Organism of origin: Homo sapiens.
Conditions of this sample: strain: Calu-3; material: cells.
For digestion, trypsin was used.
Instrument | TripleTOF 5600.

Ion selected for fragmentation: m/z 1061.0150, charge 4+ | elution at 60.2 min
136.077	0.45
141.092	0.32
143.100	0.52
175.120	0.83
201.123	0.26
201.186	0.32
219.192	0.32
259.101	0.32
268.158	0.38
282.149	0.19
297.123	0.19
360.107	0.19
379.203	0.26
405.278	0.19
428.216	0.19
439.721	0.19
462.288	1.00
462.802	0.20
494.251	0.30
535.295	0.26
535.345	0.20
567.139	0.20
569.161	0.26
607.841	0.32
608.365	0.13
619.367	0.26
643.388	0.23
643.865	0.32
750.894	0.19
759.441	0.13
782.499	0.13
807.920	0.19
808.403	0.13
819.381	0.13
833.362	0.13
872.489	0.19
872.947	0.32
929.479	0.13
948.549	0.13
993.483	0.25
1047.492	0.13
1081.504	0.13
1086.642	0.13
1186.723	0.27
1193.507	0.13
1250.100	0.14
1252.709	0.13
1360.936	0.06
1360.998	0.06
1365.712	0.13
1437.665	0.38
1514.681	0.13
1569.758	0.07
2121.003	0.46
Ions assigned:
- 136.077: immonium Y
- 175.120: y1
- 268.158: y4(2+)
- 428.216: int. IEAN
- 439.721: y7(2+)
- 462.288: b3(2+)
- 607.841: b5(2+)
- 807.920: b9(2+)
- 993.483: y8
- 1086.642: b4
- 1437.665: y12
- 2121.003: prec(2+)
Leading candidate: [iTRAQ8plex]-K[iTRAQ8plex]ADYQAVDDEIEANLEEFDISEDDIDDGFRR [90%]
Elemental formula: C168[13C]14H278N46[15N]2O68
Error: +3.0 ppm
Intensity explained: 36%
Bonds covered: 9 of 30
Taxon: Homo sapiens
Residues whose order the peaks leave open: K1-D3, A6-D9, E10-D19, I20-D23, I25-D27, G28-R30